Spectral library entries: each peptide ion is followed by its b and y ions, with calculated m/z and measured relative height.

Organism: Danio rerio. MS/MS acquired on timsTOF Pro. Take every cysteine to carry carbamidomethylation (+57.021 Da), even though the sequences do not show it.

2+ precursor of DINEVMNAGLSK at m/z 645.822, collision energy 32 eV
229.118/390 "b2"
343.161/510 "b3"
347.229/142 "y3"
404.250/361 "y4"
472.204/269 "b4"
475.287/376 "y5"
571.272/425 "b5"
589.330/290 "y6"
702.313/205 "b6"
720.371/999 "y7"
819.439/64 "y8"
887.393/205 "b8"
948.482/156 "y9"
1062.525/283 "y10"

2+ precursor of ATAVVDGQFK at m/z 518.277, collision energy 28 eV
294.181/273 "y2"
343.198/302 "b4"
422.240/158 "y3"
442.266/280 "b5"
479.261/683 "y4"
557.293/72 "b6"
594.288/683 "y5"
693.357/999 "y6"
792.425/367 "y7"
863.462/481 "y8"
964.510/137 "y9"

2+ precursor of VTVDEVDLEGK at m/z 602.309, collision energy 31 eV
333.177/775 "y3"
415.219/184 "b4"
446.261/408 "y4"
544.261/550 "b5"
561.288/469 "y5"
660.356/408 "y6"
789.399/652 "y7"
904.426/999 "y8"
1003.494/816 "y9"
1104.542/408 "y10"

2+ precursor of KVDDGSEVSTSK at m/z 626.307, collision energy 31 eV
228.171/190 "b2"
234.145/230 "y2"
335.193/500 "y3"
343.198/390 "b3"
422.225/619 "y4"
458.225/999 "b4"
515.246/140 "b5"
521.293/400 "y5"
602.278/829 "b6"
650.336/440 "y6"
731.321/370 "b7"
737.368/240 "y7"
794.389/250 "y8"
830.389/90 "b8"
909.416/210 "y9"
917.421/340 "b9"
1018.469/90 "b10"
1024.443/200 "y10"
1105.501/240 "b11"
1123.511/110 "y11"

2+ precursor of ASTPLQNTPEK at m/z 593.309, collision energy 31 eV
276.155/710 "y2"
357.177/747 "b4"
373.208/700 "y3"
470.261/205 "b5"
474.256/458 "y4"
588.299/607 "y5"
598.320/84 "b6"
712.362/345 "b7"
716.357/999 "y6"
829.441/430 "y7"
910.463/205 "b9"
926.494/588 "y8"
1027.542/84 "y9"

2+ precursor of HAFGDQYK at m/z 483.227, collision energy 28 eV
209.103/999 "b2"
310.176/534 "y2"
356.172/534 "b3"
413.193/534 "b4"
438.235/340 "y3"
528.220/553 "b5"
610.283/340 "y5"
656.279/330 "b6"
757.352/437 "y6"
819.342/87 "b7"
828.389/640 "y7"

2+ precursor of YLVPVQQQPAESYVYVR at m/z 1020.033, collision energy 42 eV
274.187/210 "y2"
277.155/512 "b2"
376.223/999 "b3"
437.251/411 "y3"
473.276/470 "b4"
536.319/403 "y4"
572.344/201 "b5"
699.382/76 "y5"
700.403/76 "b6"
786.414/76 "y6"
828.461/336 "b7"
915.457/361 "y7"
956.520/84 "b8"
1053.573/428 "b9"
1083.547/243 "y9"
1211.605/227 "y10"
1339.664/176 "y11"
1340.684/201 "b12"
1663.844/445 "y14"

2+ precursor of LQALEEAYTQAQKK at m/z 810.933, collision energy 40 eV
242.150/580 "b2"
275.208/354 "y2"
313.187/591 "b3"
403.266/591 "y3"
426.271/354 "b4"
474.303/569 "y4"
555.314/591 "b5"
602.362/462 "y5"
684.356/204 "b6"
703.410/730 "y6"
755.393/999 "b7"
866.473/236 "y7"
937.510/473 "y8"
1066.553/462 "y9"
1147.563/247 "b10"
1195.595/193 "y10"
1308.679/473 "y11"
1379.717/408 "y12"